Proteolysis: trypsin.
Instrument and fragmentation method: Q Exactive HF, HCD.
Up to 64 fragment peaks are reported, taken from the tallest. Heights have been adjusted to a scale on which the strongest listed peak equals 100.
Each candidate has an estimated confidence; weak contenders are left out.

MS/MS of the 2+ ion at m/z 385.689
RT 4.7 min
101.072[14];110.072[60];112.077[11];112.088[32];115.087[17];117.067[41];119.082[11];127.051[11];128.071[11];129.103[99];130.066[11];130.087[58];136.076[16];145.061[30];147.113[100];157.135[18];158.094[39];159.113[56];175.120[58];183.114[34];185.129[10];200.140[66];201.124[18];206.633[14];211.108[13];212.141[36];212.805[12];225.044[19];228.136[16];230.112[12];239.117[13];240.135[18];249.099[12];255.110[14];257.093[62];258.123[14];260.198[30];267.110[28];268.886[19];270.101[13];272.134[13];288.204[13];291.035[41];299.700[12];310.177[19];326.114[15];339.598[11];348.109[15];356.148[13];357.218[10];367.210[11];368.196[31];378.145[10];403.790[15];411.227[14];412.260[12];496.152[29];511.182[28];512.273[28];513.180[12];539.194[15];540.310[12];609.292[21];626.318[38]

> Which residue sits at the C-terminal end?
Lysine, i.e. K.

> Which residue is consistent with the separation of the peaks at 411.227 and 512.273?
Observed difference: 101.046. Matching residue: threonine (T). Residue mass: 101.048.

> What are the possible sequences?
GSNTTYK [0.99]

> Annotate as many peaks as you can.
- a(2), 117.067
- b(2)-H2O, 127.051
- y(1)-H2O, 129.103
- y(1)-NH3, 130.087
- immonium Y, 136.076
- b(2), 145.061
- y(1), 147.113
- y(2), 310.177
- y(3), 411.227
- y(4), 512.273
- y(5)-NH3, 609.292
- y(5), 626.318

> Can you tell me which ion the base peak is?
It is y(1) at m/z 147.113: the last residue (K), charge 1+.

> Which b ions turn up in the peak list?
b2.

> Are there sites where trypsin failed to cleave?
There are none.

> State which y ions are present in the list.
y1, y2, y3, y4 and y5.